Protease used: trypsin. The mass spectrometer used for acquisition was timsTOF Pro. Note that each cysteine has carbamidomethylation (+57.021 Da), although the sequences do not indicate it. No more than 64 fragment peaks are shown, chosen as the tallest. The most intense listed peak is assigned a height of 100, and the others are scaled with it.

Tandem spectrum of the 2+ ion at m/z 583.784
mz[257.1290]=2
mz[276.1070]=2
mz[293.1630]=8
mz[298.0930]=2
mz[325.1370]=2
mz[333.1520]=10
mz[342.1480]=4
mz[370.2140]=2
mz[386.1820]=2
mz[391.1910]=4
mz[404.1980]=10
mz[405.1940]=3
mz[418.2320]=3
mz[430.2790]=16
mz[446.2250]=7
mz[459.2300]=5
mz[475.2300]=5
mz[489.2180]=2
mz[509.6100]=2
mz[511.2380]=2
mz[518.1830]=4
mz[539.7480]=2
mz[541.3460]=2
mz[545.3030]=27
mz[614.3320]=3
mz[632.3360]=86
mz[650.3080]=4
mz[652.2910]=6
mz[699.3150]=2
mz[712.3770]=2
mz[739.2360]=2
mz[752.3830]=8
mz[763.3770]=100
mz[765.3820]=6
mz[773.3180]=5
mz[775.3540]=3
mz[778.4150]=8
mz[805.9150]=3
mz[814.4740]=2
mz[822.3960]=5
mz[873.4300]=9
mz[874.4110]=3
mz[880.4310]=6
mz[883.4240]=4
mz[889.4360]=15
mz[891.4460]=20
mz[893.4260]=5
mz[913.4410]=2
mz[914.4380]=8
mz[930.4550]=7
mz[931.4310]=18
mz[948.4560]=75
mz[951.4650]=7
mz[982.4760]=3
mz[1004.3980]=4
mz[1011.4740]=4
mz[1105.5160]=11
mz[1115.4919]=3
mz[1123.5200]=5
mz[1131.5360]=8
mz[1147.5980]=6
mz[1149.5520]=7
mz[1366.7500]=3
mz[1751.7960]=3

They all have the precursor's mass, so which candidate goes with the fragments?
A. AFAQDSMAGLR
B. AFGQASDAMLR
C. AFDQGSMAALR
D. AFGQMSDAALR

Candidate D.

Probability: 0.99
Ion assignments: b4-H2O+ (386.1820), b4+ (404.1980), y4+ (430.2790), y8++ (446.2250), y10-NH3++ (539.7480), y5+ (545.3030), y6-H2O+ (614.3320), y6+ (632.3360), y7+ (763.3770), y8-H2O+ (873.4300), y8-NH3+ (874.4110), y8+ (891.4460), y9-H2O+ (930.4550), y9-NH3+ (931.4310), y9+ (948.4560)